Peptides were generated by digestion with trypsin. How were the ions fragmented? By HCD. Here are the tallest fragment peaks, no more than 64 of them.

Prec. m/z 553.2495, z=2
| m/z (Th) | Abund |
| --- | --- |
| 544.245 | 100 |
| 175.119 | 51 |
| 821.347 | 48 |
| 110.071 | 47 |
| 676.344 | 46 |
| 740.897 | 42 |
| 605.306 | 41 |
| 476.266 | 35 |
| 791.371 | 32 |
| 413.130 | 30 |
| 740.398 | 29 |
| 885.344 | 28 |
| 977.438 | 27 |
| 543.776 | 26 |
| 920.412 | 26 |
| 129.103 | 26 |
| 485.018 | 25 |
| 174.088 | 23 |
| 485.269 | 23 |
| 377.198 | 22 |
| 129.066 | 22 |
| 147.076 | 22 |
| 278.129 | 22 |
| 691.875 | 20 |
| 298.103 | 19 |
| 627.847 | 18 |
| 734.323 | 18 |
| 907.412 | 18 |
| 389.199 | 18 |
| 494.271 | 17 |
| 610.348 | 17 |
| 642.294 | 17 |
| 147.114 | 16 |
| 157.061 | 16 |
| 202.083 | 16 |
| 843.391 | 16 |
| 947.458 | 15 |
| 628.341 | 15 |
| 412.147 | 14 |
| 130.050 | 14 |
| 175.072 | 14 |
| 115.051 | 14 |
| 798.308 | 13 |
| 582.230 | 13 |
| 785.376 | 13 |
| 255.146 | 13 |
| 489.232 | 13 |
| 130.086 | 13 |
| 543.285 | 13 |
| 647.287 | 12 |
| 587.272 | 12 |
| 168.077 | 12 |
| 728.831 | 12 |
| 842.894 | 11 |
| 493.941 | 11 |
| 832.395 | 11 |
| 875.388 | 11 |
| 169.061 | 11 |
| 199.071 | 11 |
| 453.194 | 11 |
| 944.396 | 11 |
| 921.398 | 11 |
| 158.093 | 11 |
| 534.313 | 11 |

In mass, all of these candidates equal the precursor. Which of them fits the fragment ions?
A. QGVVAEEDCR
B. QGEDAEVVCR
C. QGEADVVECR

The peptide is QGEDAEVVCR (B). Count of matched b and y ions: 5 for A, 9 for B and 6 for C.

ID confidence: 0.99
Fragment matches: {"a2+": 158.093, "b2-H2O+": 168.077, "b2-NH3+": 169.061, "y1+": 175.119, "y2+": 278.129, "b3-NH3+": 298.103, "y3+": 377.198, "b4-H2O+": 412.147, "b4-NH3+": 413.130, "y4+": 476.266, "precursor-H2O++": 544.245, "y5+": 605.306, "y6+": 676.344, "y7+": 791.371, "y8+": 920.412, "y9+": 977.438}